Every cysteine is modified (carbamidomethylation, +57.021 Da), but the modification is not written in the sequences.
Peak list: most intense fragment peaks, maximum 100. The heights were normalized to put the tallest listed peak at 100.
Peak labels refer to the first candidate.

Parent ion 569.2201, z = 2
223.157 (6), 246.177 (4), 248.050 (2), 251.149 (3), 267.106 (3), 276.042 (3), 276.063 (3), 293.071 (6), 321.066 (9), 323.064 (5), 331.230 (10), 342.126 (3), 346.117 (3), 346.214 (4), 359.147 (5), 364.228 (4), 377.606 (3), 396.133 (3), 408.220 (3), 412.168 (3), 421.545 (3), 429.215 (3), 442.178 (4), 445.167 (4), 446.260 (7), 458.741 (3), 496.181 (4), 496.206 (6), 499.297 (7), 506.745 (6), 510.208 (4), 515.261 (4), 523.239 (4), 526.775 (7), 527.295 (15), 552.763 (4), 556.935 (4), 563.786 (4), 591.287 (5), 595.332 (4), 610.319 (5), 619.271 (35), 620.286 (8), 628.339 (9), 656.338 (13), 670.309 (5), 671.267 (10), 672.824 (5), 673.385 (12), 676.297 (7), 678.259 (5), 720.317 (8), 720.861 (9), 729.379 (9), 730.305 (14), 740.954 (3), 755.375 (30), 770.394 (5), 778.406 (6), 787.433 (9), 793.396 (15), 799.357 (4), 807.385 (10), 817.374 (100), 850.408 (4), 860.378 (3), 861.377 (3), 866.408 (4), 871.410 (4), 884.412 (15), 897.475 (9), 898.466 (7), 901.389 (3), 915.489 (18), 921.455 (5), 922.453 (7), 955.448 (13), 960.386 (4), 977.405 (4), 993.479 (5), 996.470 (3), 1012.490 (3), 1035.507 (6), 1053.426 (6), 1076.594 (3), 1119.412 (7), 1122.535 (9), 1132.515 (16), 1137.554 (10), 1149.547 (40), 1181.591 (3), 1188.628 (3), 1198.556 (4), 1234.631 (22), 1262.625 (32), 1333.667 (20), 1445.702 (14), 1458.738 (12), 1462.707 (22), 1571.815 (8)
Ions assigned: 817.374 y(6), 977.405 y(7) +C, 321.066 b(2) +CC, 799.357 y(6)-H2O, 960.386 y(7)-NH3, 293.071 a(2)
Peptide call: CCDNCRPR
Match confidence: 75%
Measured neutral mass: 1136.426 Da

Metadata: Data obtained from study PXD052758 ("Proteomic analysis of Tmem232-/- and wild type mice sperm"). Organism: Mus musculus. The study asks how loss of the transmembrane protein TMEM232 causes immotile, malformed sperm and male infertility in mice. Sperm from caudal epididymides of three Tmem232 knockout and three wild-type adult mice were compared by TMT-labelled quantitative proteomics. Experimental condition: material: sperm from caudal epididymis; time: 8 weeks old; multiplexed genotypes: Tmem232 knockout and wild type. The protease used was trypsin. The instrument in this experiment was timsTOF Pro. Fragment peaks have been charge-reduced to 1+ wherever their charge could be determined.